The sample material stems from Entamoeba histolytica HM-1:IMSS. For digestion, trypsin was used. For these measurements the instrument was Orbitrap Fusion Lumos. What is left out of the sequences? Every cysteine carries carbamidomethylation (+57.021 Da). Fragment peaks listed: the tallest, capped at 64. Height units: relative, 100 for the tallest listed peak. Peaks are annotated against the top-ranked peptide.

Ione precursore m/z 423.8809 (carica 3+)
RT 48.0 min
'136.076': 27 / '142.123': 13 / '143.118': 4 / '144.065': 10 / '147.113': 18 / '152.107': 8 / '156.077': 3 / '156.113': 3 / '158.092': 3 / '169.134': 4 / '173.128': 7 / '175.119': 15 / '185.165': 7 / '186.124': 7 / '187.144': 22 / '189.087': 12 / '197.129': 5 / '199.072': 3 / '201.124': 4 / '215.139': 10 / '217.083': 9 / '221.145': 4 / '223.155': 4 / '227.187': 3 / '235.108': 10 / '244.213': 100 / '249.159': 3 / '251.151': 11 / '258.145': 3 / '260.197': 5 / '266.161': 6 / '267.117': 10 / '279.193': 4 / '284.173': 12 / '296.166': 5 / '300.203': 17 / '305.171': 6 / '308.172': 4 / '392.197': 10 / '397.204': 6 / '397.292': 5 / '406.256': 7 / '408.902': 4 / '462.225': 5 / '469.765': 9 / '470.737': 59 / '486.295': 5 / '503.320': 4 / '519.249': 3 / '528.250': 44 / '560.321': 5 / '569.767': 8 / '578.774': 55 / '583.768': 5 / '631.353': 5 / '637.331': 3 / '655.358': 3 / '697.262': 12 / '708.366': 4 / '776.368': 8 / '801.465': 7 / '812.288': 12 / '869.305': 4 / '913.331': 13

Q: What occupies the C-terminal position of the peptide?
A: Residue: lysine (K).

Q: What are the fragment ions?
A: 147.113 (y(1)); 392.197 (y(3)); 397.204 (y(7)^2); 470.737 (y(8)^2); 528.250 (y(9)^2); 578.774 (y(10)^2); 215.139 (b(2)); 776.368 (y(7)-17); 462.225 (y(8)-17^2); 519.249 (y(9)-18^2); 569.767 (y(10)-18^2); 197.129 (b(2)-18); 187.144 (a(2))

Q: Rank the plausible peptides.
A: ITDFGTSRMNK
How sure: firm, 99%
Looks chimeric with: DTLHGLAYLHK/3 at m/z 423.23, with 217.083 (b(2)); 284.173 (y(2)); 560.321 (y(4)); 631.353 (y(5)); 637.331 (b(6)); 708.366 (b(7)); 801.465 (y(7))